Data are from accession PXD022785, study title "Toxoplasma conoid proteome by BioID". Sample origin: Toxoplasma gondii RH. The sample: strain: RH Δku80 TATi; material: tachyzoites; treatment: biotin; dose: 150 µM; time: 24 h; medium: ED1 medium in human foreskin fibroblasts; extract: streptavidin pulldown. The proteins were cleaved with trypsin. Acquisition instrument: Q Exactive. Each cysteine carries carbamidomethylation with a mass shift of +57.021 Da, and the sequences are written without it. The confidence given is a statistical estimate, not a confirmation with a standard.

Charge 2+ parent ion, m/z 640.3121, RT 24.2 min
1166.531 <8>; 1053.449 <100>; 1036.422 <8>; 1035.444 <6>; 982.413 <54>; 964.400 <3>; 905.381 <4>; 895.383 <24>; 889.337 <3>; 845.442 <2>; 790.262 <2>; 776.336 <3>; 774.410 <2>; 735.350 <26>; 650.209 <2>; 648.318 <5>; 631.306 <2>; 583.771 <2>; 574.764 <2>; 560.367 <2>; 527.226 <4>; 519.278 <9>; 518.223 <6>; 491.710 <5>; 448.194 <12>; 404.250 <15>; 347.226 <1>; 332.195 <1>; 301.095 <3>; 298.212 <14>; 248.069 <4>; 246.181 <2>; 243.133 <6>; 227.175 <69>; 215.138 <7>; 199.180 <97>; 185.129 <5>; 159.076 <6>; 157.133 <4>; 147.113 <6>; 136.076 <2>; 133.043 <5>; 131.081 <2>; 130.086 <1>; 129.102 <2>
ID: LLASCSEDGTVK [secure, 99%]
Modified residues: only the fixed ones
Molecular formula: C52H90N14O21S
Error: -2.3 ppm
Bonds covered: 11 of 11
From protein: Sec 13, putative (BN1205_047720, B9PUT7)
Protein's organism: Toxoplasma gondii
Observed mass: 1278.610 Da
Order taken from the database: none
Labelled peaks: y1 at 147.113 | y2 at 246.181 | y3 at 347.226 | y4 at 404.250 | y5 at 519.278 | y6 at 648.318 | y7 at 735.350 | y8 at 895.383 | y8++ at 448.194 | y9 at 982.413 | y9++ at 491.710 | y10 at 1053.449 | y10++ at 527.226 | y11 at 1166.531 | y11++ at 583.771 | b2 at 227.175 | b3 at 298.212 | y1-H2O at 129.102 | y1-NH3 at 130.086 | y9-H2O at 964.400 | y10-H2O at 1035.444 | y10-NH3 at 1036.422 | y10-H2O++ at 518.223 | y11-H2O++ at 574.764 | a2 at 199.180 | parent-H2O++ at 631.306 | int AS-CO at 131.081 | int LA-CO at 157.133 | int AS at 159.076 | int LA at 185.129 | int SC at 248.069 | immonium C(cam) at 133.043